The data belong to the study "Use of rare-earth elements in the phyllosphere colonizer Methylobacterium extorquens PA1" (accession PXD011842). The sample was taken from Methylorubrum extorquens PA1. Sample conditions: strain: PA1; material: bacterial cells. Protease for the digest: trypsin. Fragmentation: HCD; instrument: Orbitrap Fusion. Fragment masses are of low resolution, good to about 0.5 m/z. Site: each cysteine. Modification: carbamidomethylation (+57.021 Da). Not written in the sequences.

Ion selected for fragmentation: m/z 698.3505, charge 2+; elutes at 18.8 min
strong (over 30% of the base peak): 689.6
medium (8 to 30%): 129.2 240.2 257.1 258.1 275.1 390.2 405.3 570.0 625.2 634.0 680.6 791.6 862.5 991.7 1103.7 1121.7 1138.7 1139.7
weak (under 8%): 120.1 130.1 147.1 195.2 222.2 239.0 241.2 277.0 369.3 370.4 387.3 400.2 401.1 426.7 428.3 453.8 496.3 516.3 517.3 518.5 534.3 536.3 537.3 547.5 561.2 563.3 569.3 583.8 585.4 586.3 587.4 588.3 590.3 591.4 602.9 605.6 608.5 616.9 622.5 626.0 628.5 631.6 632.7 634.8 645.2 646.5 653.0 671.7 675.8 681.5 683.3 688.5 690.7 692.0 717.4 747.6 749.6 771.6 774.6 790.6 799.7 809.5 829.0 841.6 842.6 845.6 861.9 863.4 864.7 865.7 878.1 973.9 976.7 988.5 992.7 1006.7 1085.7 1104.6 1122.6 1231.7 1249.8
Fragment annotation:
Imm-F: 120.1
y1-H2O: 129.2
y1: 147.1
b2-H2O: 240.2
y2-H2O: 257.1
b2: 258.1
y2: 275.1
b3-H2O: 387.3
y3: 390.2
b3: 405.3
b4-H2O: 516.3
y4: 518.5
b4: 534.3
y9++: 570.0
b5-H2O: 587.4
b5: 605.6
y5: 631.6
y5 isotope: 632.7
y10++: 634.0
parent-H2O++: 689.6
y6: 791.6
y7: 862.5
y7 isotope: 863.4
y8: 991.7
y8 isotope: 992.7
b8: 1006.7
b9-H2O: 1103.7
b9: 1121.7
b9 isotope: 1122.6
y9: 1138.7
y9 isotope: 1139.7
b10-H2O: 1231.7
Best candidate: EKFEACLKDQK - confident
Chemical formula: C60H98N16O20S
Monoisotopic mass: 1394.6864 Da
Precursor mass error: +0.0 ppm
Cleavages seen: 10 of 10
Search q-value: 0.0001
Measured neutral mass: 1394.686 Da
Order not fixed by the main ion series: none